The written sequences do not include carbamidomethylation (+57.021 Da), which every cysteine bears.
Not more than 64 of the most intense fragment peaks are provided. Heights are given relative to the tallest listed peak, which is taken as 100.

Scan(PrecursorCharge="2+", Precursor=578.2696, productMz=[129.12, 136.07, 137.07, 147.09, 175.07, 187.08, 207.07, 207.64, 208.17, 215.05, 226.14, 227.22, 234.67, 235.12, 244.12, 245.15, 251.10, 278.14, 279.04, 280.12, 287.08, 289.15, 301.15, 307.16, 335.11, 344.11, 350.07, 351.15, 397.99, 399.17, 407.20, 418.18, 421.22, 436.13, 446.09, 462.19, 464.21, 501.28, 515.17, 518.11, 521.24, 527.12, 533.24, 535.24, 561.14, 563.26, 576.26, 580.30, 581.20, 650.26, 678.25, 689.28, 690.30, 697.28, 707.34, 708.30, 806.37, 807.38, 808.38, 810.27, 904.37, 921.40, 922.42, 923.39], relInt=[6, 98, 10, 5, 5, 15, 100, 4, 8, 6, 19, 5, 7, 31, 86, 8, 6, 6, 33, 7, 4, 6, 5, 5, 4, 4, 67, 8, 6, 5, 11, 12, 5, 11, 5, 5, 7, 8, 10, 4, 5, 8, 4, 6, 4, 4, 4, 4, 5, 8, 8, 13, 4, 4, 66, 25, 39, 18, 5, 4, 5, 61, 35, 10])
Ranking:
#1 AYDVEGGGYPK	secure, 99%
Modifications: none
Molecular formula: C52H74N12O18
Theoretical neutral mass: 1154.5244 Da
Share of listed intensity explained: 71%
Bond coverage: 8 of 10
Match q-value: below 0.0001
Protein: thioredoxin-dependent peroxiredoxin (Tery_3959, Q10XN9)
Organism: Trichodesmium erythraeum
Identified fragments: 207.07 [a2]; 136.07 [Y immonium]; 244.12 [y2]; 350.07 [b3]; 707.34 [y7]; 921.40 [y9]; 806.37 [y8]; 922.42 [y9+i]; 235.12 [b2]; 708.30 [y7+i]; 226.14 [y2-18]; 807.38 [y8+i]; 689.28 [y7-18]; 407.20 [y3]; 351.15 [b3+i]; 464.21 [y4]; 129.12 [y1-18]; 147.09 [y1]; 421.22 [a4]; 521.24 [y5]; 904.37 [y9-17]

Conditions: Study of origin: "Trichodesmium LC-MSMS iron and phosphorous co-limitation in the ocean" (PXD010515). The sample analysed here came from Trichodesmium erythraeum IMS101. Conditions of this sample: strain: IMS101. The digest was prepared with trypsin. These spectra were measured on Orbitrap Fusion. MS2 resolution: low (0.5 m/z tolerance).